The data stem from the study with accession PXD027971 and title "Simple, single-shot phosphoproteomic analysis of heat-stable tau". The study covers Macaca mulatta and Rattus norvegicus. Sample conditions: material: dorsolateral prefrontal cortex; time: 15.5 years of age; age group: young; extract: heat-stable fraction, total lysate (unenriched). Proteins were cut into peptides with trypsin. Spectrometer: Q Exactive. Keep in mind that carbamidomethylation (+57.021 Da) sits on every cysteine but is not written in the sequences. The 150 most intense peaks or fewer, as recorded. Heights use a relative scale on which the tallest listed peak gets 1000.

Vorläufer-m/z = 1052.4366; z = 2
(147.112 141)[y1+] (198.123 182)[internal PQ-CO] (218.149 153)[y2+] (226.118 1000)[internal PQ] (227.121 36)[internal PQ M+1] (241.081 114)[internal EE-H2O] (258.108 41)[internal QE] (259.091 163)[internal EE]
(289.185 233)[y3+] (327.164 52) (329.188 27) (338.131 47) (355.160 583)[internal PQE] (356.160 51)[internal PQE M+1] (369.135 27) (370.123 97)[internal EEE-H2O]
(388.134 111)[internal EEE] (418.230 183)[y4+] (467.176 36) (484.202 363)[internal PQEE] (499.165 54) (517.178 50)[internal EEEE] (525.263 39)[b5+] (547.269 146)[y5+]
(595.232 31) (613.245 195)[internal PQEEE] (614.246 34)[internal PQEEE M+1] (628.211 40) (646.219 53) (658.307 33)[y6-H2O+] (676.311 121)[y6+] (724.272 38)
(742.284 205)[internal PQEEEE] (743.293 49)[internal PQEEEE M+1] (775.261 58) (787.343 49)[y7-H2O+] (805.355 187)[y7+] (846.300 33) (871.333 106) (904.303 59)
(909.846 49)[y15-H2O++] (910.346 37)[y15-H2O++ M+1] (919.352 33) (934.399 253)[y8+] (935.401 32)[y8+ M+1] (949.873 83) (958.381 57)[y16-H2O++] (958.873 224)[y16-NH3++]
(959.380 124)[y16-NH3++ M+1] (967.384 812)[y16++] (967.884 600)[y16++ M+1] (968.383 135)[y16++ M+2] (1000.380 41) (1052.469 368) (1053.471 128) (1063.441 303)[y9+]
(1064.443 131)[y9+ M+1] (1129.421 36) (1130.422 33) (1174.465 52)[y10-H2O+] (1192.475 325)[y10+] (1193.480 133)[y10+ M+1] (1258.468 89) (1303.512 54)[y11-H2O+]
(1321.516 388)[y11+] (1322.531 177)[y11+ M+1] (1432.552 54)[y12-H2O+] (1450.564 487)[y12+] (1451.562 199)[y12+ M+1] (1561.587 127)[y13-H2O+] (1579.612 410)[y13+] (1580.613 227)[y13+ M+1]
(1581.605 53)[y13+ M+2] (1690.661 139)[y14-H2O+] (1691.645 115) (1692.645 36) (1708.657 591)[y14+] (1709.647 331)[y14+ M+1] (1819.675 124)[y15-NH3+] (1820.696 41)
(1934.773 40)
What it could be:
1. GLPQEEEEEEEEEEEAAK (99%)
Elemental formula: C85H130N20O42
Share of listed intensity explained: 87%
Backbone bonds with an ion: 15 of 17
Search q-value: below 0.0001